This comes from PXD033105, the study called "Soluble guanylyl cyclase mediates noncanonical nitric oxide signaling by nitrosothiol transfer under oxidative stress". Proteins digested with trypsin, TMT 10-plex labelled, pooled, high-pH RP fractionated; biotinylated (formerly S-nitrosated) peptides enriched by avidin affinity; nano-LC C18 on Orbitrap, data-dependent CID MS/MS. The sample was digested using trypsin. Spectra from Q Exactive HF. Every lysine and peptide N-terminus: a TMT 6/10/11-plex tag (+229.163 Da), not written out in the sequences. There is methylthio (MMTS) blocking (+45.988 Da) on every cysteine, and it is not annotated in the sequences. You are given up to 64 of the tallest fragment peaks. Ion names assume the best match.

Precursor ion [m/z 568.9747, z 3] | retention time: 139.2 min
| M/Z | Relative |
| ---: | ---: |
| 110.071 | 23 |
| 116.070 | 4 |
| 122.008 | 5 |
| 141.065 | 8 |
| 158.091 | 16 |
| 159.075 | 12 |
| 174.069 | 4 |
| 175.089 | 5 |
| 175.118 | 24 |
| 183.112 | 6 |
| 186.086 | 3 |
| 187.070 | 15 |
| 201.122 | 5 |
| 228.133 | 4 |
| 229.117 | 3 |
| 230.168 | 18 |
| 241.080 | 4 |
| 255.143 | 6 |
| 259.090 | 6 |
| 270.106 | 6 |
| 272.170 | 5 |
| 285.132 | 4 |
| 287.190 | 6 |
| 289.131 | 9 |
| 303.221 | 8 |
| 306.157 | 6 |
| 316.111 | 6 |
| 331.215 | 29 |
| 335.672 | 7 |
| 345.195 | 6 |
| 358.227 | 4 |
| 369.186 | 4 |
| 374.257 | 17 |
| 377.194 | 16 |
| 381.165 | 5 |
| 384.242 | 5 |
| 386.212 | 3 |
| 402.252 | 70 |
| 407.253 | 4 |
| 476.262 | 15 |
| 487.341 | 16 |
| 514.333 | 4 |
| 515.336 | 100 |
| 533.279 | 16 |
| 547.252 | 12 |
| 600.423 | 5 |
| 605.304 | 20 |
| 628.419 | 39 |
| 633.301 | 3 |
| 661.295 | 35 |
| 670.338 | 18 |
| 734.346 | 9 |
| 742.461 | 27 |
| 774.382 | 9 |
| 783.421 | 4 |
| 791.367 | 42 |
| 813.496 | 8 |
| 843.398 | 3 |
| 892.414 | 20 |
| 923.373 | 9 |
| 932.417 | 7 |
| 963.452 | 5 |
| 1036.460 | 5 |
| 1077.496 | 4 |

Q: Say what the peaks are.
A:
141.065  int TG-H2O
158.091  y1-NH3+
159.075  int TG
175.118  y1+
186.086  int NA
187.070  int GE
201.122  int EV-CO
228.133  int IN
229.117  int EV
230.168  intact tag
241.080  int EE-H2O
259.090  int EE
289.131  y2-NH3+
303.221  a1+
306.157  y2+
316.111  int GEE
331.215  b1+
374.257  a2+
377.194  y3+
384.242  b2-H2O+
402.252  b2+
476.262  y4+
487.341  a3+
515.336  b3+
600.423  a4+
605.304  y5+
628.419  b4+
734.346  y6+
742.461  b5+
791.367  y7+
813.496  b6+
892.414  y8+
963.452  y9+
1077.496  y10+

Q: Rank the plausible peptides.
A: TALINATGEEVAMR
Probability correct: 99%

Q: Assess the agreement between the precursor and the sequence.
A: The calculated m/z equals 568.9766; accordingly, the error equals -3.3 ppm.

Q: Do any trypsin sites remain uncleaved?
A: No.

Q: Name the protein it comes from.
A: Prelamin-A/C (Lmna, P48679, Rattus norvegicus), residues 528 to 541; the same sequence is also encoded elsewhere (other genes: 1).

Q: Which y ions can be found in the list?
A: y1, y2, y3, y4, y5, y6, y7, y8, y9 and y10.